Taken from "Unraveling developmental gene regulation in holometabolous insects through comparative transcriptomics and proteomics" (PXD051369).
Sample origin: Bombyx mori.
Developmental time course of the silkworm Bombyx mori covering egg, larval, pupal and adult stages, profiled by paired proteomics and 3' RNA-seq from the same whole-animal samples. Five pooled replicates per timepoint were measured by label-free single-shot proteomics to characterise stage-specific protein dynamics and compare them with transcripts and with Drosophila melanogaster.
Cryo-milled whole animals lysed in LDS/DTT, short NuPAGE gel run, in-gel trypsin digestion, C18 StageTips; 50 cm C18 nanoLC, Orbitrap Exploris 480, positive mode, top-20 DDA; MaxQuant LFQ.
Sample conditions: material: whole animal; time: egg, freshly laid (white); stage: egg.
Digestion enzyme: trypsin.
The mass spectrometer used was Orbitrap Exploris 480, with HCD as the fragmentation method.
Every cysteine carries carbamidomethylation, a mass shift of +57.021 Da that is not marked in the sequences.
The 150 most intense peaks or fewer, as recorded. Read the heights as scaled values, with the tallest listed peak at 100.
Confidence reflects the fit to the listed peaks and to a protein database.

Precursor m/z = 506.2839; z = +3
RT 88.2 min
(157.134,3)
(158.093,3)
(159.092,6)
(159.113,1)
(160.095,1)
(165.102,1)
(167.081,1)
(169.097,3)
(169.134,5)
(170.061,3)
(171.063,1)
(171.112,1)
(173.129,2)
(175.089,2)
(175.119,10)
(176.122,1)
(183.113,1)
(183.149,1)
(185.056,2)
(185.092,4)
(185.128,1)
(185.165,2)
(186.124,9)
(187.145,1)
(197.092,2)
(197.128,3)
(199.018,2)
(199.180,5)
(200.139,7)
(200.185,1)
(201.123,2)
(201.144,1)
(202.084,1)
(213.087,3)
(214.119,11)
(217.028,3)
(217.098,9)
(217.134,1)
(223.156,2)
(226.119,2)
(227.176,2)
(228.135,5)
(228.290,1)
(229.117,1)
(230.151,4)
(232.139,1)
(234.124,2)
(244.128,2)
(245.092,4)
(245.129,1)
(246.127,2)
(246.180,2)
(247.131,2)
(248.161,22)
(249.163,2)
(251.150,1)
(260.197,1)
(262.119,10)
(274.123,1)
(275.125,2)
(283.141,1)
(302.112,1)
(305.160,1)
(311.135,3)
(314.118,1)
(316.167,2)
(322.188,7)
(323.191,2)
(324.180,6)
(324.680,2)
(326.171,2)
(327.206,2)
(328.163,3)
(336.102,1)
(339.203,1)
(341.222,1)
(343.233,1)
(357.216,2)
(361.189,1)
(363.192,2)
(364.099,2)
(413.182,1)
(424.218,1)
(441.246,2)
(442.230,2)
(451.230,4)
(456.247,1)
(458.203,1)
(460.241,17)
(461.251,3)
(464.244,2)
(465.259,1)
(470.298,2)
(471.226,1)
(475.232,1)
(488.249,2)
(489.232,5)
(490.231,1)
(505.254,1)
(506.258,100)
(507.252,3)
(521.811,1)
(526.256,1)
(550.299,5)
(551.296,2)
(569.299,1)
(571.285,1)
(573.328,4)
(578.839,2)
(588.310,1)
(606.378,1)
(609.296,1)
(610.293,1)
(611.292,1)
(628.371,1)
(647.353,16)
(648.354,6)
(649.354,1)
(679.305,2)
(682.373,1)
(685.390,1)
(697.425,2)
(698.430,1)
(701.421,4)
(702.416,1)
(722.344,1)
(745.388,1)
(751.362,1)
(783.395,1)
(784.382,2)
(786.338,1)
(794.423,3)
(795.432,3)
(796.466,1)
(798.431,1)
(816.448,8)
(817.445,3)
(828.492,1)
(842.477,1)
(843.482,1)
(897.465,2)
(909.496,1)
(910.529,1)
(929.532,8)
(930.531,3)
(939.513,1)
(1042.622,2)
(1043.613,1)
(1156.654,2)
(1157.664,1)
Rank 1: FNVNIIDKLPDTK
Probability correct: 99%
Also possible: none
PTMs: none
Formula: C69H113N17O21
Theoretical neutral mass: 1515.8297 Da
Precursor error: +0.1 ppm
Share of listed intensity explained: 26%
Bond coverage: 11 of 12
From protein: NAD(P)H-hydrate epimerase (A0A8R1WFV6)
Residues whose order the peaks leave open: T12-K13
Labelled peaks: 230.15 is y2-H2O, 234.12 is a2, 245.09 is b2-NH3, 248.16 is y2, 249.16 is y2 iso1, 262.12 is b2, 326.17 is int. LPD, 327.21 is int. VNI, 328.16 is int. NVN, 341.22 is int. NII, 357.22 is int. IDK, 361.19 is b3, 363.19 is y3, 441.25 is int. NVNI, 442.23 is y4-H2O, 456.25 is int. NIID, 458.20 is b4-NH3, 460.24 is y4, 464.24 is b8-NH3 2+, 470.30 is int. IIDK, 475.23 is b4, 521.81 is y9 2+, 571.29 is b5-NH3, 573.33 is y5, 578.84 is y10 2+, 588.31 is b5, 628.37 is y11 2+, 685.39 is y12 2+, 701.42 is y6, 816.45 is y7, 817.45 is y7 iso1, 929.53 is y8, 930.53 is y8 iso1, 1042.62 is y9, 1156.65 is y10, 1157.66 is y10 iso1